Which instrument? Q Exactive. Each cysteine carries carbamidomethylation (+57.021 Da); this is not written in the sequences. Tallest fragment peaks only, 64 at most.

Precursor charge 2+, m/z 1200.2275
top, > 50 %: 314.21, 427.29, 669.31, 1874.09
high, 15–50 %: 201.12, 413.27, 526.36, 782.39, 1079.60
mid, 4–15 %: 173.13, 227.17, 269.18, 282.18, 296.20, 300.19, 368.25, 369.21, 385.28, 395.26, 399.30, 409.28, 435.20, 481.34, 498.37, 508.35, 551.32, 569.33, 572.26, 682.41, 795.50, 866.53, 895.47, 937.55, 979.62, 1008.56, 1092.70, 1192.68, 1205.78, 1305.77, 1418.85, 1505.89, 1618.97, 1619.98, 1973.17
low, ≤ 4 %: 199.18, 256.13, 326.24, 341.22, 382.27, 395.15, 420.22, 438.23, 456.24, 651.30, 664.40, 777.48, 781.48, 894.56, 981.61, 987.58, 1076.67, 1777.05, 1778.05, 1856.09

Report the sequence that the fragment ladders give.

A precursor at m/z 1200.2275 with charge 2+ means a neutral mass of 2398.440 Da.

y ions read from the C-terminal end; the starting point is water plus a proton (19.018):
y 435.20: +416.18 = a stretch that the mass alone does not identify
y 572.26: +137.06 = H
y 669.31: +97.05 = P
y 782.39: +113.08 = L/I
y 895.47: +113.08 = L/I
y 1008.56: +113.09 = L/I
y 1079.60: +71.04 = A
y 1192.68: +113.08 = L/I
y 1305.77: +113.09 = L/I
y 1418.85: +113.08 = L/I
y 1505.89: +87.04 = S
y 1618.97: +113.08 = L/I
y 1777.05: +158.08 = possibly A + S, or G + T
y 1874.09: +97.04 = P
y 1973.17: +99.08 = V
MH+ - last y ion: 426.28 = a stretch that the mass alone does not identify

For the b series, read from the N-terminus and start from a proton (1.007):
b2 201.12: +200.11 = possibly L/I + S, or T + V
b3 314.21: +113.09 = L/I
b4 427.29: +113.08 = L/I
b5 526.36: +99.07 = V
b 781.48: +255.12 = a stretch that the mass alone does not identify
b 894.56: +113.08 = L/I

Together the steps give <gap 200.11>LLVP<gap 158.08>LSLLLALLLPH<gap 416.18>, with each open stretch written as its mass. Leu and Ile weigh the same, so both are written L.

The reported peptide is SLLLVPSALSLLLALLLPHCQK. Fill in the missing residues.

200.11 Da is SL, whose residues add up to 200.116.
158.08 Da is SA, whose residues add up to 158.069.
416.18 Da is C(+57.02)QK, whose residues add up to 416.184.
Total: 2398.439 Da calculated, 2398.440 Da from the precursor.

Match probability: 99%
Ion assignments: 435.20 [y3+], 572.26 [y4+], 669.31 [y5+], 782.39 [y6+], 895.47 [y7+], 1008.56 [y8+], 1079.60 [y9+], 1192.68 [y10+], 1305.77 [y11+], 1418.85 [y12+], 1505.89 [y13+], 1618.97 [y14+], 1777.05 [y16+], 1874.09 [y17+], 937.55 [y17++], 1973.17 [y18+], 201.12 [b2+], 314.21 [b3+], 427.29 [b4+], 526.36 [b5+], 781.48 [b8+], 894.56 [b9+], 1856.09 [y17-H2O+], 296.20 [b3-H2O+], 409.28 [b4-H2O+], 508.35 [b5-H2O+], 1076.67 [b11-H2O+], 173.13 [a2+], 399.30 [a4+], 498.37 [a5+], 199.18 [internal-LL-CO], 227.17 [internal-LL], 256.13 [internal-PSA], 326.24 [internal-LLV], 369.21 [internal-PSAL], 395.15 [internal-PHC], 456.24 [internal-PSALS], 569.33 [internal-PSALSL], 1619.98 [y14+ isotope], 1778.05 [y16+ isotope]